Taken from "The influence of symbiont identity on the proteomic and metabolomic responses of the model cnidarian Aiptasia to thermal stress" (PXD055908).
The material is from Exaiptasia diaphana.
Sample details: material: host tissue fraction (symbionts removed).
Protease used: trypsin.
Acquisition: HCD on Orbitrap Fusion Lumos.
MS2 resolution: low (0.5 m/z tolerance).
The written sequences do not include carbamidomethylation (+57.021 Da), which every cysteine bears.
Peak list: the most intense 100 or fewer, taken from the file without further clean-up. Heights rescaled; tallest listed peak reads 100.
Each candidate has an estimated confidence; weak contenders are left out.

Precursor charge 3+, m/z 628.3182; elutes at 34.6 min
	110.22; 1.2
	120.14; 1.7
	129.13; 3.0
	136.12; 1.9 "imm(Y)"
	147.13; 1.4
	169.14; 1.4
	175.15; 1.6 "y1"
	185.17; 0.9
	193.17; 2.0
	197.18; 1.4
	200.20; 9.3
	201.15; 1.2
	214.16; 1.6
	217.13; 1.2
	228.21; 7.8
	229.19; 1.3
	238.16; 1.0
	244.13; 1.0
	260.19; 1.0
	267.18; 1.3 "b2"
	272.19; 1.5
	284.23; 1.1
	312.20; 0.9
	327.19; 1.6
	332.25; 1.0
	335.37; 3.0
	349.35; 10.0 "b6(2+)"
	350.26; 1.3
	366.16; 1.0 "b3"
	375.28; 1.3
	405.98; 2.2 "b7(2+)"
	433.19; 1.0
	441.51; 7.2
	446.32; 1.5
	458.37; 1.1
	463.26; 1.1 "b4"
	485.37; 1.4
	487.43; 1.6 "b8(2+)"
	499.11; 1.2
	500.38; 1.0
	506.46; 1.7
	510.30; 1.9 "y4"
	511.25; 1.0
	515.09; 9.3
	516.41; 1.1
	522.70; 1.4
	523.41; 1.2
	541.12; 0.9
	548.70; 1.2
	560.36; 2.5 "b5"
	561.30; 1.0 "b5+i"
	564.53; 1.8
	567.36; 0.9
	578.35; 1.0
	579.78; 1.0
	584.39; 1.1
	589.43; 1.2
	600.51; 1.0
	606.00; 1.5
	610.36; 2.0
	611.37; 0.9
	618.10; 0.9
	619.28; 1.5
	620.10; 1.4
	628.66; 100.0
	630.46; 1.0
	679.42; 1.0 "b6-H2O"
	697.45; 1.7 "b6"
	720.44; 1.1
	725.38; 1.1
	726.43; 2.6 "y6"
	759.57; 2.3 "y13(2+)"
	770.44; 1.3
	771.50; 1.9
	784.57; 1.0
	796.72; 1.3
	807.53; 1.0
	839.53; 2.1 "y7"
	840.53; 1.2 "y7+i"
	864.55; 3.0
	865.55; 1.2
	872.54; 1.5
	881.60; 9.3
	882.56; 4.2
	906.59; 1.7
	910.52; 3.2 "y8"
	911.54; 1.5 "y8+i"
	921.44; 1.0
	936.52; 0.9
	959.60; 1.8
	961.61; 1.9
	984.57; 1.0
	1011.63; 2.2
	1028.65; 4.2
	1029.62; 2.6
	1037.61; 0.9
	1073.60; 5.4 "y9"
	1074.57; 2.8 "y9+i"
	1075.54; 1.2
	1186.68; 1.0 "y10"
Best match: HEVPPHIYAITDTAYR (99%)
Molecular formula: C86H127N23O25
Monoisotopic mass: 1881.9373 Da
Mass error: -2.4 ppm
Matched intensity: 17%
Backbone bonds with an ion: 11 of 15
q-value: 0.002
Protein: Uncharacterized protein (A0A913XA20)
Position in protein: 141-156
Protein's organism: Exaiptasia diaphana